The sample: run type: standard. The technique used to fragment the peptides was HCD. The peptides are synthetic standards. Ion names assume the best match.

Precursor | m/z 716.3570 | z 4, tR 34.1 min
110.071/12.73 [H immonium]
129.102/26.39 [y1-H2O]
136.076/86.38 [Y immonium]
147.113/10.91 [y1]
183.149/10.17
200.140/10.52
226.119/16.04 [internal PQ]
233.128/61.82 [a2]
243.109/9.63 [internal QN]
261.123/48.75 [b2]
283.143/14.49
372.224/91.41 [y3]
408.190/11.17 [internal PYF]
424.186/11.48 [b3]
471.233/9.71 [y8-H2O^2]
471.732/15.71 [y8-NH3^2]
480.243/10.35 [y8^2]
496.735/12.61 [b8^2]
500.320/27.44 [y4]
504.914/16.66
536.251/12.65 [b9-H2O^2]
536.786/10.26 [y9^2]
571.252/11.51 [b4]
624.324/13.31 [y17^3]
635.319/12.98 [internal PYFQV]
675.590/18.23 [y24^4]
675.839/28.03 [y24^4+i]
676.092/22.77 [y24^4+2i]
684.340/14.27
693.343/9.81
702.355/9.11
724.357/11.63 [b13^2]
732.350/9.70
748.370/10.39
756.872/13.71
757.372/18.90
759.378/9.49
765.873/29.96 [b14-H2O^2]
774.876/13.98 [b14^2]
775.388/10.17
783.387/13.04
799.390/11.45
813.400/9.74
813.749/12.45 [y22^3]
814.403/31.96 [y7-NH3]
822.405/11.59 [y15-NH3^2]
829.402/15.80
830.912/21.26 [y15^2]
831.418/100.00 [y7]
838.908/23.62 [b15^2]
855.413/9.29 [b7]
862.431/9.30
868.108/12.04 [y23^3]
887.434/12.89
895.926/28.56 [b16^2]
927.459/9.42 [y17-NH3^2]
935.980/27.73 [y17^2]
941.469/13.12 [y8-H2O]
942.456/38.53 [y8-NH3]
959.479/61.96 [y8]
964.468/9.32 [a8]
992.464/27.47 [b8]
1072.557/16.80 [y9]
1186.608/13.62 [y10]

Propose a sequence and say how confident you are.
YPYFQVGHPLGSTTQNLQDSEKPQK
Confidence: very strong, 98%